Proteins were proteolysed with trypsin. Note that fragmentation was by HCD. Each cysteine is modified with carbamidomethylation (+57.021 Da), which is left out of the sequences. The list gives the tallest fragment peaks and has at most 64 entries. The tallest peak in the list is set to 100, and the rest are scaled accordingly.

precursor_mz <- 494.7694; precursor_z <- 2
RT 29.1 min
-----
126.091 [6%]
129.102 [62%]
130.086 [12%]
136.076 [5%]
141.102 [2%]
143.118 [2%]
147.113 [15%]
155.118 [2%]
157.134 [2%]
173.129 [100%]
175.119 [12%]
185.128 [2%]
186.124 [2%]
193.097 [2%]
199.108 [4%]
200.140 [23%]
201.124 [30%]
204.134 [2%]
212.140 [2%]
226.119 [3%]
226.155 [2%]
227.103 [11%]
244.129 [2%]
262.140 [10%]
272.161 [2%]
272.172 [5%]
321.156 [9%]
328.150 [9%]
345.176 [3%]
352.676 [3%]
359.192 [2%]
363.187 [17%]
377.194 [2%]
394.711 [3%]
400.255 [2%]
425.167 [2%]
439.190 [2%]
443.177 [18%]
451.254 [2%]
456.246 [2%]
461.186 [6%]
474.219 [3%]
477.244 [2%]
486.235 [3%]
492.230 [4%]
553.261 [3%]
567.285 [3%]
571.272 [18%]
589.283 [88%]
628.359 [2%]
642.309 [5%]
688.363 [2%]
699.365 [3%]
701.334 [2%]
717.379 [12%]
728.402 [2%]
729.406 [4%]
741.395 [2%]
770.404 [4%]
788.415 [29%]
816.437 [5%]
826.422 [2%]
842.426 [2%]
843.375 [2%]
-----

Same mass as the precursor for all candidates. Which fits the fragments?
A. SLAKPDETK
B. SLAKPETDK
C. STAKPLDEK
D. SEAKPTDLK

Option B. For the b and y ions, the match counts are 12 for A, 14 for B, 4 for C and 3 for D.

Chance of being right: 0.99
Ion assignments:
- 129.102: y1-H2O+
- 130.086: y1-NH3+
- 147.113: y1+
- 157.134: int. LA-CO
- 173.129: a2+
- 185.128: int. LA
- 199.108: int. PE-CO
- 200.140: int. AK
- 201.124: b2+
- 226.155: int. KP
- 227.103: int. PE
- 244.129: y2-H2O+
- 262.140: y2+
- 272.161: b3+
- 328.150: int. PET
- 345.176: y3-H2O+
- 359.192: y6++
- 363.187: y3+
- 394.711: y7++
- 400.255: b4+
- 443.177: int. PETD
- 451.254: y8++
- 456.246: int. KPET
- 474.219: y4-H2O+
- 492.230: y4+
- 571.272: y5-H2O+
- 589.283: y5+
- 699.365: y6-H2O+
- 717.379: y6+
- 770.404: y7-H2O+
- 788.415: y7+
- 842.426: b8+